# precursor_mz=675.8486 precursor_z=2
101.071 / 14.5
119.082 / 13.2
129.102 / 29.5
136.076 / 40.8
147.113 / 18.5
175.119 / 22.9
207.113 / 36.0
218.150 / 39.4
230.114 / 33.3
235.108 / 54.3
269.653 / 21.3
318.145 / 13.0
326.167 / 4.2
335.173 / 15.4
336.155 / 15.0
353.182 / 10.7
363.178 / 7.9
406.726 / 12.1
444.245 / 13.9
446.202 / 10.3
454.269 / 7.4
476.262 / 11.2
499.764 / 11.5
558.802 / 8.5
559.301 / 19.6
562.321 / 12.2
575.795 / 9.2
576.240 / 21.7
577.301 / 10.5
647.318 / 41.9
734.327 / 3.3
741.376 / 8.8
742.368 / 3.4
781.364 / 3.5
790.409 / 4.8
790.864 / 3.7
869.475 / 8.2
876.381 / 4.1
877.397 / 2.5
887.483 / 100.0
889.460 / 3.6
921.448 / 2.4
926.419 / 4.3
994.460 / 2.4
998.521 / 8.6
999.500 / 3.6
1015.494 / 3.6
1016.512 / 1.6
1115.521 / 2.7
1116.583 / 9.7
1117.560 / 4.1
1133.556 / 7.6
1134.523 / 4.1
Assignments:
147.113 y1
218.150 y2
562.321 y5
887.483 y8
444.245 y8^2
1116.583 y10
558.802 y10^2
235.108 b2
336.155 b3
1133.556 b10
129.102 y1-H2O
869.475 y8-H2O
998.521 y9-NH3
499.764 y9-NH3^2
318.145 b3-H2O
446.202 b4-H2O
207.113 a2
230.114 int. TQ
454.269 int. PLDK
101.071 immonium Q
136.076 immonium Y
Proposed sequence: YATQPLDKTDAK [99%]
Elemental formula: C59H95N15O21
Error: -0.0 ppm
Intensity explained: 63%
Protein match: Transcription factor 20 (Tcf20, Q9EPQ8)
Position in protein: 1644-1655
Species: Mus musculus
Order taken from the database: Y1-A2, P5-D7, K8-D10

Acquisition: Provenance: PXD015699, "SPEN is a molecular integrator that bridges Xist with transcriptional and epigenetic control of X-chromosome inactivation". In terms of species, the sample is from Mus musculus. Conditions of this sample: material: nuclear extract; extract: GFP-trap immunoprecipitate. Digestion protease: trypsin. Instrument: Q Exactive HF-X; fragmentation: HCD.